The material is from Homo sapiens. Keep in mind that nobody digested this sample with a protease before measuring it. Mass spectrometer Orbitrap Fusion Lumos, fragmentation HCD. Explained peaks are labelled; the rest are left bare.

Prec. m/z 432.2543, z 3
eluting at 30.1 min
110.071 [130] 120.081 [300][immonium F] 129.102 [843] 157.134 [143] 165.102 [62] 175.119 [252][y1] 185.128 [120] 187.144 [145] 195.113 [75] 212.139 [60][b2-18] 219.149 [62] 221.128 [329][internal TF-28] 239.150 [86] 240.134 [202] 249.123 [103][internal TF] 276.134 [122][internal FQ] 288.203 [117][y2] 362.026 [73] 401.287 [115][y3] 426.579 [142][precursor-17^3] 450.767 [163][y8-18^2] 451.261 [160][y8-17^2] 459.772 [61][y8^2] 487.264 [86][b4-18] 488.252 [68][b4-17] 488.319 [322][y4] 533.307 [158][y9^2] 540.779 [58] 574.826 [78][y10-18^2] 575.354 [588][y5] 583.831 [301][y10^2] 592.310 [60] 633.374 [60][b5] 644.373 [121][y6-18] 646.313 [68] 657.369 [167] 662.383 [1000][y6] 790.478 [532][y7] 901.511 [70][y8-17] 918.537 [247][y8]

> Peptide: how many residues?
The peptide has 11 residues.

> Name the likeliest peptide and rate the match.
KTFQKSSSLLR
Chance of being right: 0.99
Other possibilities: none

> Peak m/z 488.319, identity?
The m/z 488.319 peak is y4, meaning the last 4 residues (SLLR), charge 1+.